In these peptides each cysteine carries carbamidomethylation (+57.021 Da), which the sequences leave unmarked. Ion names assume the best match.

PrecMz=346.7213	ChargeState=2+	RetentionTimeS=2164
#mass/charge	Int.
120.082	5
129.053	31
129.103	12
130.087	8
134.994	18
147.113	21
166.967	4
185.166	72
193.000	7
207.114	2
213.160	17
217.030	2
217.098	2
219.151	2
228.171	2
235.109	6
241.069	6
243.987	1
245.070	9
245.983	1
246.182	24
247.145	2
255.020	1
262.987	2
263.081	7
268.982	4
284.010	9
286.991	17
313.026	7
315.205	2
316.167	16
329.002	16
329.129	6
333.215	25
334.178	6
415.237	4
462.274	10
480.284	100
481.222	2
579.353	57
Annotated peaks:
  147.113 y1 +K
  246.182 y2 +V
  333.215 y3 +S
  480.284 y4 +F
  579.353 y5 +V
  213.160 b2 +IV
  129.103 y1-H2O
  130.087 y1-NH3
  228.171 y2-H2O
  315.205 y3-H2O
  462.274 y4-H2O
  185.166 a2
  207.114 int FS-CO
  217.098 int FS-H2O
  219.151 int VF-CO
  235.109 int FS
  247.145 int VF
  316.167 int VFS-H2O
  334.178 int VFS
  120.082 imm. F
First choice: IVFSVK (firm)
Modifications: none
Neutral mass: 691.428 Da
Order not fixed by the main ion series: none

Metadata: The sample was taken from Homo sapiens. Digestion: trypsin. Fragmentation = HCD.